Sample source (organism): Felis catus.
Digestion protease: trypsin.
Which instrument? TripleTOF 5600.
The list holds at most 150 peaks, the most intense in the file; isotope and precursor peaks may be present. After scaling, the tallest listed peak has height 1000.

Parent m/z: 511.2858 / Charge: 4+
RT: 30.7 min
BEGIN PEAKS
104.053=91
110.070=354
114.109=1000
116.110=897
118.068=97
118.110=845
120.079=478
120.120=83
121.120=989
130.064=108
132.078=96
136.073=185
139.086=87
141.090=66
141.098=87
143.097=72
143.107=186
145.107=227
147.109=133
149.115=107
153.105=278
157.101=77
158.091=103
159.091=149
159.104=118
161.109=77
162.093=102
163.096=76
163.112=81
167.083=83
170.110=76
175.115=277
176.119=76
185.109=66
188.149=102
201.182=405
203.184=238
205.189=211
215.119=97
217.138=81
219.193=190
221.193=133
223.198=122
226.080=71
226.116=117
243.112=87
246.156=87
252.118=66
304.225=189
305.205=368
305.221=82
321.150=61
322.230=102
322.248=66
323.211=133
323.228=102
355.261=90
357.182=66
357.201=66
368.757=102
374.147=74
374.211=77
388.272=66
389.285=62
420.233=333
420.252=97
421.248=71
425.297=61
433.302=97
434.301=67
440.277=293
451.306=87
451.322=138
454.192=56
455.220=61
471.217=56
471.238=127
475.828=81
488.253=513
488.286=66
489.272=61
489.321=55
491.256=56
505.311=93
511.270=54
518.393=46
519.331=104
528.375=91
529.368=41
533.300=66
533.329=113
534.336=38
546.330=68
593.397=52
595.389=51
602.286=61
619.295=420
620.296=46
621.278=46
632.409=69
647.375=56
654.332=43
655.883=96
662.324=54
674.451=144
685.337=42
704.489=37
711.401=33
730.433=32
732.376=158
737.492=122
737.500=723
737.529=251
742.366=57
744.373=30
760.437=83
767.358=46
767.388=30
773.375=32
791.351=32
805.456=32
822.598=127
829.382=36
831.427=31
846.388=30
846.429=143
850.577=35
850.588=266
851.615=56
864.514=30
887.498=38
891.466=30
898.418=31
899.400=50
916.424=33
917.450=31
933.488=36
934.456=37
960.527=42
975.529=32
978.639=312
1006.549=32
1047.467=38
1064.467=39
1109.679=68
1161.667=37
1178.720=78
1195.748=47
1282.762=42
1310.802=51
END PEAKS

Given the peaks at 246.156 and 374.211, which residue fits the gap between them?
It works out to 128.055, which fits glutamine (Q) (residue mass 128.059).

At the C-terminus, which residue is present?
Residue: arginine (R).

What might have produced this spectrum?
  (+304.21)-K(+304.21)IQMSNLMNQAR	99%

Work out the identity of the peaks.
114.109 reporter ion, 121.120 reporter ion, 116.110 reporter ion, 118.110 reporter ion, 737.500 b1, 488.253 y4, 619.295 y5, 978.639 b3, 175.115 y1, 850.588 b2, 732.376 y6, 846.429 y7, 471.238 y4-17, 822.598 a2, 158.091 y1-17, 655.883 b6^2, 104.053 Imm-M, 246.156 y2, 120.120 reporter ion, 1178.720 b5-18, 374.211 y3, 176.119 y1 13C, 374.147 MNQ internal, 1109.679 b4, 546.330 b4-18^2, 357.182 y3-17, 647.375 b6-17^2, 620.296 y5 13C, 1064.467 y9, 1047.467 y9-17, 829.382 y7-17, 916.424 y8-17

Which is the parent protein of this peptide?
Uncharacterized protein (BNIP1, A0ABI7Y2S8), residues 67 to 78 (shared; other genes: 1).

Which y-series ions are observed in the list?
y1, y2, y3, y4, y5, y6, y7 and y9.